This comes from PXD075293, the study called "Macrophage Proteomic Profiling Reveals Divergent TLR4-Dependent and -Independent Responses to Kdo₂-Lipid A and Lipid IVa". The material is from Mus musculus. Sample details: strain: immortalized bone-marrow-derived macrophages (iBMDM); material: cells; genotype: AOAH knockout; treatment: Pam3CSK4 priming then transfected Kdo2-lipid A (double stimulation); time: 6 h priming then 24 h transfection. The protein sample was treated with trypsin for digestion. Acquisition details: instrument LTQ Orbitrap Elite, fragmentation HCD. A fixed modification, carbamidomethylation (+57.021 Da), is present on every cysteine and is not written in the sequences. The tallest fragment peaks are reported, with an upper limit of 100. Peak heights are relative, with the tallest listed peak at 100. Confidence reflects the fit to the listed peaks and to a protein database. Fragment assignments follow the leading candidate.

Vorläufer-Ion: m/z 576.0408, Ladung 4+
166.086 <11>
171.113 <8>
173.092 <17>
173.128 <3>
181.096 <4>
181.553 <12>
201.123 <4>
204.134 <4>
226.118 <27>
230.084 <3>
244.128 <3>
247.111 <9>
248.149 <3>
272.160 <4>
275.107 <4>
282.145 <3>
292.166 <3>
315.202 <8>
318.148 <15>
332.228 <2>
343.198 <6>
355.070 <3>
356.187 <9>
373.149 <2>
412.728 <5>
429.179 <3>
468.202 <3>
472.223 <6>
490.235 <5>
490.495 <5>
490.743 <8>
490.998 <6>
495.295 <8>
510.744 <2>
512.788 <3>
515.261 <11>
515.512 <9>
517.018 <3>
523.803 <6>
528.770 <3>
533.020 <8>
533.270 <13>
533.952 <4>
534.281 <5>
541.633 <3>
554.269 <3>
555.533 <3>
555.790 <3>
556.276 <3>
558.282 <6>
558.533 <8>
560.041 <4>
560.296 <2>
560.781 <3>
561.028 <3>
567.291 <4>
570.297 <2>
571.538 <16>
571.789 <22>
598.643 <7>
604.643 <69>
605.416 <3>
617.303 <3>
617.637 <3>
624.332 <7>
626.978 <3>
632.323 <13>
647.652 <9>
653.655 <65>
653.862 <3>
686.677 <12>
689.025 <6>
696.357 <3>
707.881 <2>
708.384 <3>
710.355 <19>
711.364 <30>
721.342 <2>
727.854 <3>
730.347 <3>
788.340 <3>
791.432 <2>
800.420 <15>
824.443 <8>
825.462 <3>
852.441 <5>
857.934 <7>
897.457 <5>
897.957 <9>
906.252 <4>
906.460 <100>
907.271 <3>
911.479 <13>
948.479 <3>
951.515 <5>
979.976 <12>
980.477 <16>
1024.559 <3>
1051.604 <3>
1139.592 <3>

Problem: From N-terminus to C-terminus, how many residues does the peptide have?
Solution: Its length is 21 residues.

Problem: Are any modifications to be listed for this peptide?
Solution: Affirmative: oxidation on M5.

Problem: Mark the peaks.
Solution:
204.13: y2
332.23: y3
495.30: y4
248.15: y4++
624.33: y5
711.36: y6
356.19: y6++
824.44: y7
412.73: y7++
911.48: y8
1024.56: y9
512.79: y9++
1139.59: y10
570.30: y10++
707.88: y12++
800.42: y14++
533.95: y14+++
857.93: y15++
906.46: y16++
604.64: y16+++
979.98: y17++
653.66: y17+++
686.68: y18+++
515.26: y18++++
710.36: y19+++
533.02: y19++++
558.28: y20++++
173.09: b2
244.13: b3
343.20: b4
490.24: b5
315.20: y3-NH3
897.46: y16-H2O++
226.12: b3-H2O
472.22: b5-H2O
730.35: b14-H2O++
560.04: precursor-CH4SO++++
571.54: precursor-H2O++++
571.79: precursor-NH3++++
171.11: internal AV
173.13: internal IS-CO
201.12: internal IS
247.11: internal VM[+15.9949]
272.16: internal TAV
292.17: internal YK
318.15: internal AVM[+15.9949]
515.51: y18++++ iso1
533.27: y19++++ iso1
558.53: y20++++ iso1
560.30: precursor-CH4SO++++ iso1
708.38: y12++ iso1
897.96: y16-H2O++ iso1
980.48: y17++ iso1

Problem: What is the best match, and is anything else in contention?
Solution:
  ATAVM[+15.9949]PDGQFKDISLSEYKGK, 99%